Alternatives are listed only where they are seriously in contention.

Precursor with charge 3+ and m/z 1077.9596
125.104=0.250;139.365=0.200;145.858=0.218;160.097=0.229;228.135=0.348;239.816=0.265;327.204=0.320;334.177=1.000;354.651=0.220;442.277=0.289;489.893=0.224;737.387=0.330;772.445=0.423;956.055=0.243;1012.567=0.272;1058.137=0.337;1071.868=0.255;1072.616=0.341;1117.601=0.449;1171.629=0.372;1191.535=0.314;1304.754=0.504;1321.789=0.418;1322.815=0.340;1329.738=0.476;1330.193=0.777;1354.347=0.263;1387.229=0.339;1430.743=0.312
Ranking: {"INVAQVEVNKLIPLVEKNIISEVQLETAK": "60%", "something unlisted": "40%"}
Observed mass: 3230.857 Da
Assignments:
y10: 1117.601
y17++: 956.055
b2: 228.135
b3: 327.204
b12: 1321.789
b19++: 1058.137
b7-NH3: 737.387
b12-NH3: 1304.754

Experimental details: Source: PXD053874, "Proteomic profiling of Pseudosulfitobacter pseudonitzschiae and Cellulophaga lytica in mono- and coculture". The study's record names Cellulophaga lytica and Pseudosulfitobacter pseudonitzschiae. Experimental condition: material: cells from agar colonies; medium: RMAR agar (1.2% agar). Cleaved with trypsin. Spectra were acquired by HCD fragmentation; the instrument was Orbitrap Exploris 480.